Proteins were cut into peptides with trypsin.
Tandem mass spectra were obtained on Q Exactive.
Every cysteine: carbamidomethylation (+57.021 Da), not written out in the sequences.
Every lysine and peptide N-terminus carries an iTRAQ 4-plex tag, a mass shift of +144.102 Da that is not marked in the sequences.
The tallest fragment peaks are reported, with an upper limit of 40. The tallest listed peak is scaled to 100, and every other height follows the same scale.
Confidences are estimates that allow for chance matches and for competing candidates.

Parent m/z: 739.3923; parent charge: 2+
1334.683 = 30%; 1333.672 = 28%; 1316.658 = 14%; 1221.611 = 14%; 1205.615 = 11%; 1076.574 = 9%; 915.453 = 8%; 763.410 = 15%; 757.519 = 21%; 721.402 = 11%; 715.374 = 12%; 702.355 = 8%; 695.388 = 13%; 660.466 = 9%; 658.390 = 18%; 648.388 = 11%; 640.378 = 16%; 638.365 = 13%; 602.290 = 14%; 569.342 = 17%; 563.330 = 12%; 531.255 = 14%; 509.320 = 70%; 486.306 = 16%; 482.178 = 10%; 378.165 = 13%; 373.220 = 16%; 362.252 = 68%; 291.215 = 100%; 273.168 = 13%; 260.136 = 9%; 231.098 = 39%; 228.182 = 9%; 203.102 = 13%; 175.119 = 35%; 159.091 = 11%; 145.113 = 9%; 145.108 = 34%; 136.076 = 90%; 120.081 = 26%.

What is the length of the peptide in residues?
Peptide length = 11 residues.

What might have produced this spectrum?
1. QEEALAEFLQR | 99%

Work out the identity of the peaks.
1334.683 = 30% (none); 1333.672 = 28% (none); 1316.658 = 14% (none); 1221.611 = 14% (none); 1205.615 = 11% (y10); 1076.574 = 9% (y9); 915.453 = 8% (b7); 763.410 = 15% (y6); 757.519 = 21% (none); 721.402 = 11% (none); 715.374 = 12% (b5); 702.355 = 8% (none); 695.388 = 13% (none); 660.466 = 9% (none); 658.390 = 18% (none); 648.388 = 11% (none); 640.378 = 16% (none); 638.365 = 13% (none); 602.290 = 14% (b4); 569.342 = 17% (none); 563.330 = 12% (y4); 531.255 = 14% (b3); 509.320 = 70% (none); 486.306 = 16% (none); 482.178 = 10% (none); 378.165 = 13% (none); 373.220 = 16% (none); 362.252 = 68% (none); 291.215 = 100% (none); 273.168 = 13% (b1); 260.136 = 9% (none); 231.098 = 39% (none); 228.182 = 9% (none); 203.102 = 13% (none); 175.119 = 35% (y1); 159.091 = 11% (none); 145.113 = 9% (none); 145.108 = 34% (intact tag); 136.076 = 90% (none); 120.081 = 26% (immonium F).

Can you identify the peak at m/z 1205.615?
What appears at m/z 1205.615 is y10, namely the last 10 residues (EEALAEFLQR), charge 1+.

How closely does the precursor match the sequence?
The theoretical value, m/z 739.3920, yields a relative error of +0.4 ppm.

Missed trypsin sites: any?
Missed sites: 0.

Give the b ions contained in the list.
b1, b3, b4, b5 and b7.